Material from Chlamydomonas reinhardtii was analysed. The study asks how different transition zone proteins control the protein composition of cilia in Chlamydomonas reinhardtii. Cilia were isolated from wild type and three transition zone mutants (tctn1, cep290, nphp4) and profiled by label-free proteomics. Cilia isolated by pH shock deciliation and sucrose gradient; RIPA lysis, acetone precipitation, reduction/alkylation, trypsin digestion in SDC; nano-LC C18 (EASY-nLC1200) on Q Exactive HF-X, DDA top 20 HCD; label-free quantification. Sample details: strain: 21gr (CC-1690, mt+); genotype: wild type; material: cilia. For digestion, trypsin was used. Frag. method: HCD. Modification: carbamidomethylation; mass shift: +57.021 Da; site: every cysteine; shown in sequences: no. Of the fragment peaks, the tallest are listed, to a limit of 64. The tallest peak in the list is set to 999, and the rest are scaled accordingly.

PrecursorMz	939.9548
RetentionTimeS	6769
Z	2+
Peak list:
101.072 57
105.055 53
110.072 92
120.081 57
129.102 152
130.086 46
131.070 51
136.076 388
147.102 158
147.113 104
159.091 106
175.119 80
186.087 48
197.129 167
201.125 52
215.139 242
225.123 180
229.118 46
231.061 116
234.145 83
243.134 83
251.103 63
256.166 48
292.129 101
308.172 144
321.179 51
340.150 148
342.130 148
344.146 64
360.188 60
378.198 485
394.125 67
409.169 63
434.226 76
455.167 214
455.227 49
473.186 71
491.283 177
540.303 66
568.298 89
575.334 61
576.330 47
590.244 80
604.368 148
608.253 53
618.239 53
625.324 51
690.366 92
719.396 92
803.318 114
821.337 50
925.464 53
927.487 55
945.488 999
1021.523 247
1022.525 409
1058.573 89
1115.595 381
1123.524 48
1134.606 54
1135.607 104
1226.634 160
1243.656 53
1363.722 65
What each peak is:
imm(Q) 101.072
y(1)-H2O 129.102
y(1)-NH3 130.086
imm(Y) 136.076
y(1) 147.113
internal QG 186.087
internal LD-CO 201.125
a(2) 215.139
b(2)-H2O 225.123
internal LD 229.118
internal DD 231.061
y(2) 234.145
b(2) 243.134
internal YQ 292.129
y(3) 321.179
b(3)-H2O 340.150
internal PED 342.130
internal LDD 344.146
y(4)-H2O 360.188
y(4) 378.198
internal DDY 394.125
b(4) 473.186
y(5) 491.283
internal PEDLI 568.298
y(6) 604.368
b(5)-H2O 618.239
internal PEDLIG 625.324
y(7) 719.396
b(7)-H2O 803.318
b(7) 821.337
y(9)-H2O 927.487
y(9) 945.488
y(10) 1058.573
y(11) 1115.595
y(12)-NH3 1226.634
y(12) 1243.656
Proposed sequence: ELDDYQGLPEDLIGSSK
Probability correct: 99%
Elemental formula: C81H127N19O32
Precursor mass error: +3.0 ppm
Intensity explained: 65%
Cleavages seen: 13 of 16
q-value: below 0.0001